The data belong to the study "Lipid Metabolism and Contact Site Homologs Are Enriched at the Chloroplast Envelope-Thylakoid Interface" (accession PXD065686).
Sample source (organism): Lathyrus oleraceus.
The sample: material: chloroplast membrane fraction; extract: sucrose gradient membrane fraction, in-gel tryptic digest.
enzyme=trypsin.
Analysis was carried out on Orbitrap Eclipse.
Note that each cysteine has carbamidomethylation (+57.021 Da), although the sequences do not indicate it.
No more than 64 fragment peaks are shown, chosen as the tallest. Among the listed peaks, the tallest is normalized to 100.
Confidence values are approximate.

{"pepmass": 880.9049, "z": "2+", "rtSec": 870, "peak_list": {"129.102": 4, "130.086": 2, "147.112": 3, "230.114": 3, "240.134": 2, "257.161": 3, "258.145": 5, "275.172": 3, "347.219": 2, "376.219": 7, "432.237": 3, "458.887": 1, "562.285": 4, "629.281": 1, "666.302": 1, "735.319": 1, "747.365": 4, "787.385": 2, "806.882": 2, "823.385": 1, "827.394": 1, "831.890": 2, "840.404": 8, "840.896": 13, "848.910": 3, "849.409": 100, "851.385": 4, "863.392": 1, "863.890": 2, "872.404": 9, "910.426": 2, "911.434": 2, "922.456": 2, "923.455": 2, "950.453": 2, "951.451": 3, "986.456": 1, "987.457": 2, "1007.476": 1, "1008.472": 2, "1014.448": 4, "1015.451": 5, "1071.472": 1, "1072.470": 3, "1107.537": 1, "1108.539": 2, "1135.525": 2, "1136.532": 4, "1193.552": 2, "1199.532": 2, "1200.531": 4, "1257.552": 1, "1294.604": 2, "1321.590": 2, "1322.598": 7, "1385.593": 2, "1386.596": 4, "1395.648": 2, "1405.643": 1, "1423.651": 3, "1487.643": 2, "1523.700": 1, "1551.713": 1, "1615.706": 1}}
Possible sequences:
1) RFQSM[+15.9949]GQYGQGETQK: 99%
Mods: oxidation on M5 | Elemental formula: C73H113N23O26S | Bonds covered: 9 of 14 | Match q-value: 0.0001 | Source protein: LOW protein: ammonium transporter 1-like protein (KIW84_063833, A0A9D4WAY2) | Taxon: Pisum sativum | Observed mass: 1759.795 Da | Order taken from the database: R1-Q3, S4-M5, G6-Q7, G11-E12
Interpreted peaks: y1-H2O 129.102 | y1-NH3 130.086 | y1 147.112 | y2-H2O 257.161 | y2-NH3 258.145 | y2 275.172 | y3 376.219 | b3 432.237 | y5 562.285 | b5 666.302 | y7 747.365 | b7-CH4SO 787.385 | a7 823.385 | prec-CH4SO^2 848.910 | b7 851.385 | y8 910.426 | b8-CH4SO 950.453 | a8 986.456 | b9-CH4SO 1007.476 | b8 1014.448 | b9 1071.472 | b10-CH4SO 1135.525 | b10 1199.532 | b12-CH4SO 1321.590 | b12 1385.593